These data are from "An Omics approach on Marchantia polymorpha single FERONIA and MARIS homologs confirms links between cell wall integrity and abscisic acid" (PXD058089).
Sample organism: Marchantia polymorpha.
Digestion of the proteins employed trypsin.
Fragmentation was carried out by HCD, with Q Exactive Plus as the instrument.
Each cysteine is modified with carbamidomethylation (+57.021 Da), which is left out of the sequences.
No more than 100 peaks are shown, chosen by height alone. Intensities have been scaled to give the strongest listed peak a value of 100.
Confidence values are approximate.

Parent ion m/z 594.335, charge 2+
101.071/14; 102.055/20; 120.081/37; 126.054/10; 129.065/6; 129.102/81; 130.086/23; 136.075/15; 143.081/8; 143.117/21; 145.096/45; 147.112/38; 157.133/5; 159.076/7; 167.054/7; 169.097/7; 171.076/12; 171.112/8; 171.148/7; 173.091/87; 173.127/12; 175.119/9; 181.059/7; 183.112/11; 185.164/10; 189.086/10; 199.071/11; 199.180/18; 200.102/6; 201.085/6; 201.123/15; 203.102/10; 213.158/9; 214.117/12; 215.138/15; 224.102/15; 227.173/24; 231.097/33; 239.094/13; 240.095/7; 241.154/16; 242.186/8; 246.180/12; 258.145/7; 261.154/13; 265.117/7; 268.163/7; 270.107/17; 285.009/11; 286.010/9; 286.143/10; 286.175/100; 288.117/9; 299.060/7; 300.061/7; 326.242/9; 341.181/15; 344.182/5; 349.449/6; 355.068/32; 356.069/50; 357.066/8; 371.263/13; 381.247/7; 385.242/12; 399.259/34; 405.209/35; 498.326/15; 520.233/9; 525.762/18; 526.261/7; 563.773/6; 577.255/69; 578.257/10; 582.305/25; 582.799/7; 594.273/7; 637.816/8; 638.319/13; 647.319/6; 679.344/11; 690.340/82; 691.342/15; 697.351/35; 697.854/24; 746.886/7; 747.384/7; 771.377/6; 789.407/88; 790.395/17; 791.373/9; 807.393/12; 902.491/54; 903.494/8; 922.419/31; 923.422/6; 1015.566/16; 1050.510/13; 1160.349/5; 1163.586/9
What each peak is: y1 147.11 | y2 261.15 | y4 405.21 | y5 520.23 | y6 577.26 | y7 690.34 | y8 789.41 | y9 902.49 | y10 1015.57 | b2 173.09 | b3 286.18 | b4 399.26 | b5 498.33 | y1-H2O 129.10 | y1-NH3 130.09 | b3-H2O 268.16 | b4-H2O 381.25 | a2 145.10 | a4 371.26 | internal IG-CO 143.12 | internal IG 171.11 | internal LV-CO 185.16 | internal LL-CO 199.18 | internal LV 213.16 | internal LL 227.17 | internal LLV 326.24 | y6 13C 578.26 | y7 13C 691.34 | y9 13C 903.49
Peptide: TALLVIGDGSNK (99%)
Modified residues: none
Elemental formula: C51H90N14O18
Cleavages seen: 9 of 11
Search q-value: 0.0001
Neutral mass: 1186.655 Da